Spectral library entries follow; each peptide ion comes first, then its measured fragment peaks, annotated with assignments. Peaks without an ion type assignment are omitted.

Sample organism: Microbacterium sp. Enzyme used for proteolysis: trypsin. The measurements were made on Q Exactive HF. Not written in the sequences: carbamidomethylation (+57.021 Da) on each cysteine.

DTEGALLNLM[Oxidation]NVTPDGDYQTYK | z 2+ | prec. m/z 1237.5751
310.176 90 y(2)
456.173 105 b(5)-H2O
474.187 207 b(5)
569.255 105 b(6)-H2O
587.264 115 b(6)
700.356 77 b(7)
702.347 119 y(5)
874.400 126 y(7)
927.491 75 b(9)
1068.477 83 y(9)-H2O
1086.471 999 y(9)
1187.528 662 y(10)
1400.630 120 y(12)
1547.686 114 y(13)
1660.749 75 y(14)
1774.790 215 y(15)
How sure: near certain, 99%